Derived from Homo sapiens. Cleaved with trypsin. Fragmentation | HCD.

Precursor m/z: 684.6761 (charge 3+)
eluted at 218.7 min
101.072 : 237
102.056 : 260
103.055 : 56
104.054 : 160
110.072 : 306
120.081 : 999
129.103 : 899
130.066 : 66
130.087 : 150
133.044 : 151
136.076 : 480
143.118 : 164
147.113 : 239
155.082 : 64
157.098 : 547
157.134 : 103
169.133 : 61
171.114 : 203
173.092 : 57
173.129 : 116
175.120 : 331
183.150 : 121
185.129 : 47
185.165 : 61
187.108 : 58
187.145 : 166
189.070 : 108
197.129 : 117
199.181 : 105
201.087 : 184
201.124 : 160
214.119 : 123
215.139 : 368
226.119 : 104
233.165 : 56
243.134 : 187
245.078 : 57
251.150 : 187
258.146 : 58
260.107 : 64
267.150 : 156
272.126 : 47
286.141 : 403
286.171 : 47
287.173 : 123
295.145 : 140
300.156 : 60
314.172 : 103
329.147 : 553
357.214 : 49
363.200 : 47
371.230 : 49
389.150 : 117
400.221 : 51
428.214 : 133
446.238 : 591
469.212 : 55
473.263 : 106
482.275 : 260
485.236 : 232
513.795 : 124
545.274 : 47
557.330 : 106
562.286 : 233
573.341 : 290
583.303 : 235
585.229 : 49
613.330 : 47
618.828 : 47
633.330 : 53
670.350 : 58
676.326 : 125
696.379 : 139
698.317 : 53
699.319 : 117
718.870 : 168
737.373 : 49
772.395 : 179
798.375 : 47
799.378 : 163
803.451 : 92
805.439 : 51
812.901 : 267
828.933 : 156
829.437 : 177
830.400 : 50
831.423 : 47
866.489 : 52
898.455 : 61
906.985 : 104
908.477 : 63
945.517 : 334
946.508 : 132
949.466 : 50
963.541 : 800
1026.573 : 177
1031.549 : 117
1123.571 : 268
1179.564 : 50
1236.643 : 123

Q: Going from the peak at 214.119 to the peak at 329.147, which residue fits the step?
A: Gap: 115.028 | Match: aspartate (D) | Residue mass: 115.027

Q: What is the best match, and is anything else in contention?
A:
- (carb)-LGDVGMAELC(cam)PGLLHPSSR: high, 99%

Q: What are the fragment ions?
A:
129.103	a1
963.541	y9
446.238	y4
329.147	b3
157.098	b1
215.139	int(EL-CO)
945.517	y9-H2O
175.120	y1
110.072	H immonium
1123.571	y10
812.901	y15++
482.275	y9++
102.056	E immonium
583.303	y5
562.286	y10++
485.236	b5
171.114	int(GL)
251.150	int(LH)
243.134	int(EL)
201.087	int(AE)
718.870	y13++
143.118	int(GL-CO)
104.054	M immonium
133.044	C(cam) immonium
696.379	y6
428.214	b4
946.508	y9-NH3
214.119	b2
1236.643	y11
389.150	int(GMAE)
189.070	int(GM)
473.263	y9-H2O++
314.172	int(AEL)
260.107	int(GMA)
155.082	int(PG)
173.092	int(AE-CO)
866.489	y8
400.221	a4
618.828	y11++
272.126	int(GDV)

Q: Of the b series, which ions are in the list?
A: b1, b2, b3, b4 and b5.

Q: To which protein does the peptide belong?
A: Ribonuclease inhibitor (RNH1, P13489), residues 239 to 257.